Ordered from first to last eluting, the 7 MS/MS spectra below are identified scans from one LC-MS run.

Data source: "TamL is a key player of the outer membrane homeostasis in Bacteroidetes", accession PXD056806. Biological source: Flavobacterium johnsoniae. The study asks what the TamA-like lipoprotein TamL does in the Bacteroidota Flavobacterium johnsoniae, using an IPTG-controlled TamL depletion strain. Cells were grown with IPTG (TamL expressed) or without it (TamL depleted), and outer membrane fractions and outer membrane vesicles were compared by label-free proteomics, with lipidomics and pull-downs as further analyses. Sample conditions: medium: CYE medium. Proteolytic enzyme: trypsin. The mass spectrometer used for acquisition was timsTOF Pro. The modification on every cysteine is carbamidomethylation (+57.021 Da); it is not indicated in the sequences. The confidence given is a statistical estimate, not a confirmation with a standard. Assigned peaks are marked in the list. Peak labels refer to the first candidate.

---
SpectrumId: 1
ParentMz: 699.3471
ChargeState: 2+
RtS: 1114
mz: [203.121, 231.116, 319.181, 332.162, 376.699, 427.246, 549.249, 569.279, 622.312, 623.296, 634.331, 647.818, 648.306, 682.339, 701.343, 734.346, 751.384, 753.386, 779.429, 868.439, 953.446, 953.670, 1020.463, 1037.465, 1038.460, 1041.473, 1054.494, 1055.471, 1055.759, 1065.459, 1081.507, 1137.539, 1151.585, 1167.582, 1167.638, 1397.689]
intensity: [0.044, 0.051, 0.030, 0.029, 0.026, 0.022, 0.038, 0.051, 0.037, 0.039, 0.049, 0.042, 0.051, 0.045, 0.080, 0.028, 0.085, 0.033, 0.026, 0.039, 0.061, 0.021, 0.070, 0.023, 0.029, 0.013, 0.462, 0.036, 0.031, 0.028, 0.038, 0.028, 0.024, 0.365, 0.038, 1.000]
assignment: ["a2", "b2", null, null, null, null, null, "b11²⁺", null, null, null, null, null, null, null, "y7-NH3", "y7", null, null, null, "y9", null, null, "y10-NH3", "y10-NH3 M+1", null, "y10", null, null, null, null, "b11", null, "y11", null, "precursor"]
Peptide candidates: {"MVITSDGGYRGNK": 0.90}
Modifications: none; Monoisotopic mass: 1396.6769 Da; Mass error: +2.0 ppm; Explained intensity: 72%

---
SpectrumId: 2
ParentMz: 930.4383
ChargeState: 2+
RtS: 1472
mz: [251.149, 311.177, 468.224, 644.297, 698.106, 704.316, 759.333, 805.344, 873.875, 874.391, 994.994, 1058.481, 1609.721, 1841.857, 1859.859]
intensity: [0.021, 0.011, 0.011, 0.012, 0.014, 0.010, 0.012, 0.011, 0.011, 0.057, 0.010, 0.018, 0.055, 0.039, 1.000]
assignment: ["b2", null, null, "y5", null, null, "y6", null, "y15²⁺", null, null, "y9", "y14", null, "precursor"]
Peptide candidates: {"LHHGEEVAEVDGNYYK": 0.90}
Modifications: none; Monoisotopic mass: 1858.8486 Da; Mass error: +7.2 ppm; Explained intensity: 87%; Protein: ATP synthase subunit a (atpB, A5FL30)

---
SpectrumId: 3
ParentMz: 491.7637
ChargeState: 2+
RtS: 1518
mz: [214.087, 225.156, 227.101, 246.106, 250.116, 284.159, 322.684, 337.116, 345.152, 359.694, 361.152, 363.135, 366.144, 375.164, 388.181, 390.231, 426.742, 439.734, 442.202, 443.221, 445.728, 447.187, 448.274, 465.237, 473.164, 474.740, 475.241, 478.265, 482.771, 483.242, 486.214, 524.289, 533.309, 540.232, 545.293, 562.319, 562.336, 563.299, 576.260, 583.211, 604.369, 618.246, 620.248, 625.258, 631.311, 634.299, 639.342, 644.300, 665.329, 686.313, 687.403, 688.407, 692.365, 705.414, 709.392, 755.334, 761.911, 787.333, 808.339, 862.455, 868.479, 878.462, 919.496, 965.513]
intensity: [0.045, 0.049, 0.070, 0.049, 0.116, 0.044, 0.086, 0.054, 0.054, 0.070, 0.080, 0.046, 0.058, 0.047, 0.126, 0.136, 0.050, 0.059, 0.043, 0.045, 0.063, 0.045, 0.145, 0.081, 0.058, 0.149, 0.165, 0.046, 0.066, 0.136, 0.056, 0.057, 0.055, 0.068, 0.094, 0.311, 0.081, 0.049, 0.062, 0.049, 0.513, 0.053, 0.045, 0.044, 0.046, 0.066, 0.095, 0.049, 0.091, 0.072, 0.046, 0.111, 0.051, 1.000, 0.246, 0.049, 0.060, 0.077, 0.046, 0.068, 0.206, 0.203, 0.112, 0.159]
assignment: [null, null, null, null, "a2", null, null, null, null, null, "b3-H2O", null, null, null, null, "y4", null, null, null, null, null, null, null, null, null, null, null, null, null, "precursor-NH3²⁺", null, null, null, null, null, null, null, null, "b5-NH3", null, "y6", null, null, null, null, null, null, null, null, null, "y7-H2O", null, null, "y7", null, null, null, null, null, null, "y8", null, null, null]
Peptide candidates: {"NYTITGSVK": 0.99}
Modifications: none; Monoisotopic mass: 981.5131 Da; Mass error: -0.3 ppm; Explained intensity: 34%; Protein: TonB-dependent receptor, plug (Fjoh_1438, A5FJZ8)

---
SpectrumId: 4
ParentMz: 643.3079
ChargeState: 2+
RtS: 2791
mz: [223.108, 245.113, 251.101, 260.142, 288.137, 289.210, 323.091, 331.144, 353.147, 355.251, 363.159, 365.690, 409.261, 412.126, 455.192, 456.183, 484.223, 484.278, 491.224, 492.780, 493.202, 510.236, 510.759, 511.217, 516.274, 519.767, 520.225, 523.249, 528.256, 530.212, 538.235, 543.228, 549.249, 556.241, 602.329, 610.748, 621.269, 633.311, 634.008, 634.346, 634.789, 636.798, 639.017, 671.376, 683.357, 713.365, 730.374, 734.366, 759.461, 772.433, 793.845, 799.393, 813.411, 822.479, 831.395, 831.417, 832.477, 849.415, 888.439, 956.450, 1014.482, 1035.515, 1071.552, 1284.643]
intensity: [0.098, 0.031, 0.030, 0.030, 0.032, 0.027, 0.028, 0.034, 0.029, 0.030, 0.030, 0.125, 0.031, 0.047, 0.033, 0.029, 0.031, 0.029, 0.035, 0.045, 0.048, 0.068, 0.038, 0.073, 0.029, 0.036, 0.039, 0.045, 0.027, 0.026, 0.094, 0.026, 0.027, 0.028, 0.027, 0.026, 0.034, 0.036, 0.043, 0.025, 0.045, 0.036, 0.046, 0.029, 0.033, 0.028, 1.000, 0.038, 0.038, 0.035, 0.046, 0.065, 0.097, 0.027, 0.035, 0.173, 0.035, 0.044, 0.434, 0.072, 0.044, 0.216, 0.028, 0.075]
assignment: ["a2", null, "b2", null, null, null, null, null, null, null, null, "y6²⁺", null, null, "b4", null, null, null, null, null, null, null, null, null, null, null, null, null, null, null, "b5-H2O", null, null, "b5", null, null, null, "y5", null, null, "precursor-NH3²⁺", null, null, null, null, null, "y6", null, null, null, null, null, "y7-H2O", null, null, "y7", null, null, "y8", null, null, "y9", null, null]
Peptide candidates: {"SYFGTPIEESR": 0.99}
Modifications: none; Monoisotopic mass: 1284.5986 Da; Mass error: +2.0 ppm; Explained intensity: 56%

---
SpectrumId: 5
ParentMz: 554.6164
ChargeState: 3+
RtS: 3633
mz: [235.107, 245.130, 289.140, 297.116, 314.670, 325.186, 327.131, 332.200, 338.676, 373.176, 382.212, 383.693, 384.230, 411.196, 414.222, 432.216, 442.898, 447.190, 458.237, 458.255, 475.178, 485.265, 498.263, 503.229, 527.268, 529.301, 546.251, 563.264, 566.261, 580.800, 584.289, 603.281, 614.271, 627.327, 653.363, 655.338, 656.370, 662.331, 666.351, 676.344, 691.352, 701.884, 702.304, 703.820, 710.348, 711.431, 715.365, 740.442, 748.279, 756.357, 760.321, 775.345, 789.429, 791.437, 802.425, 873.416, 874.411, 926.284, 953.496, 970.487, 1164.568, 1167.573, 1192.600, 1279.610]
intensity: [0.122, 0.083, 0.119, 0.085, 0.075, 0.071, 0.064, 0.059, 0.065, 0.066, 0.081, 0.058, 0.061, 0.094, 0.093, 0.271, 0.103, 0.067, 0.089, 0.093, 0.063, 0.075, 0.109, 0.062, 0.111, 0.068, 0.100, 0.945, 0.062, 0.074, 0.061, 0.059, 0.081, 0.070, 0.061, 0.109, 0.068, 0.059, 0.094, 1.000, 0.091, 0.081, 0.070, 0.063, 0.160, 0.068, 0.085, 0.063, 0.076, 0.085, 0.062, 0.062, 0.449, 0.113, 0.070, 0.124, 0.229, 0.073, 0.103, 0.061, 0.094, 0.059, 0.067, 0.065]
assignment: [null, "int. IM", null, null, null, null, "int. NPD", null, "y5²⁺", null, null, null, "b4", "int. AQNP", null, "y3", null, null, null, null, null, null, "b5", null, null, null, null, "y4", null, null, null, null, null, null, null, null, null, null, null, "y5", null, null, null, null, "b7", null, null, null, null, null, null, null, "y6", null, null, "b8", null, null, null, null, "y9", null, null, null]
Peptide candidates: {"AIAQNPDYLIMQER": 0.99}
Modifications: none; Monoisotopic mass: 1660.8243 Da; Mass error: +1.9 ppm; Explained intensity: 46%

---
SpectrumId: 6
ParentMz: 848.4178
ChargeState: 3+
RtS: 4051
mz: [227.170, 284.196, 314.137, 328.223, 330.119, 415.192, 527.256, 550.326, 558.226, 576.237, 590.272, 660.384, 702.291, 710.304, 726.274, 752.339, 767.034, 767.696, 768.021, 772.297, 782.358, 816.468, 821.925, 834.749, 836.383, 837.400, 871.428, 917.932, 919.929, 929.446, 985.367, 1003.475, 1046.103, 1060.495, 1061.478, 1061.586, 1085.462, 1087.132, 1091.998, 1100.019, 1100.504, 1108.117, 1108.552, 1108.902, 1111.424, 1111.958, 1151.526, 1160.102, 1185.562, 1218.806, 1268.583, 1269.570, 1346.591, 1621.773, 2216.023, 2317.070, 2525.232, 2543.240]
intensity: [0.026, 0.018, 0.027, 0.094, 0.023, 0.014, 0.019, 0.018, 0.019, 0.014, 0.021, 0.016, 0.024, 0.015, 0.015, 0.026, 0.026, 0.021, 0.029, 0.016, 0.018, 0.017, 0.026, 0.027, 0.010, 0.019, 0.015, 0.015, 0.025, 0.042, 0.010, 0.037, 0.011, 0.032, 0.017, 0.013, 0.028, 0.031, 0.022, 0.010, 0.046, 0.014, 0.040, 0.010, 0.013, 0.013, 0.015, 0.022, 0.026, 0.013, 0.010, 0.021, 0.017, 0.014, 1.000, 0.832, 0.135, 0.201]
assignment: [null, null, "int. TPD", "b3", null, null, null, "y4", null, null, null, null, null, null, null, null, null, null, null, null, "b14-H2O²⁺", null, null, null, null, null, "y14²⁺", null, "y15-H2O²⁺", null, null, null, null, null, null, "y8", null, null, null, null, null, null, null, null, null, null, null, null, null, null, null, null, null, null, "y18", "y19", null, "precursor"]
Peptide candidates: {"IITPDFDANENDHVFHQYVLR": 0.90}
Modifications: none; Monoisotopic mass: 2542.2241 Da; Mass error: +2.9 ppm; Explained intensity: 67%; Protein: dTDP-4-amino-4,6-dideoxygalactose transaminase (SAMN05444388_101182, A0A1M5FZG8)

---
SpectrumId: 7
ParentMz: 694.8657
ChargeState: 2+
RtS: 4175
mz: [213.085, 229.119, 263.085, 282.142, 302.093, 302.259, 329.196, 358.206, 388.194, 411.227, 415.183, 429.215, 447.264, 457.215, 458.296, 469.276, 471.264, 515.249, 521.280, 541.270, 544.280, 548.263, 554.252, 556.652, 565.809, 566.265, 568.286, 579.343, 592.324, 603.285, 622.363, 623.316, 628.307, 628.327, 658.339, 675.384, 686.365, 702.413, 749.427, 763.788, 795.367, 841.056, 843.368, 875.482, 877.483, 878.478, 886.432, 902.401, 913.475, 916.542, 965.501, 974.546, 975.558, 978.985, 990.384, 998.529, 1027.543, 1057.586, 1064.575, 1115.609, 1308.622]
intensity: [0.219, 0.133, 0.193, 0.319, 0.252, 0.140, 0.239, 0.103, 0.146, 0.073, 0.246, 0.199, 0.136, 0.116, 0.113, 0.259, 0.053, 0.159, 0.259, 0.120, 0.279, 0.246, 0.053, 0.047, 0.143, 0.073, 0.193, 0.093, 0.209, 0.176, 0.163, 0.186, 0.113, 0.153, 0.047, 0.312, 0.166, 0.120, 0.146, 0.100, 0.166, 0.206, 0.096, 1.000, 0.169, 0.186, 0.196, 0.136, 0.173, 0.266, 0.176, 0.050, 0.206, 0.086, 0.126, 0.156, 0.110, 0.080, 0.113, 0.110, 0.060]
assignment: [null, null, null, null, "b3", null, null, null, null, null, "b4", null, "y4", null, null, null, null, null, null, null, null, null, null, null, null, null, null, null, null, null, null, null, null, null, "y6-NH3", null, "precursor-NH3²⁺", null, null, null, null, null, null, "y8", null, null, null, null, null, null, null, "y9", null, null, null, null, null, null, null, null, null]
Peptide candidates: {"DADLVSIDLNSVK": 0.90}
Modifications: none; Monoisotopic mass: 1387.7195 Da; Mass error: -1.9 ppm; Explained intensity: 18%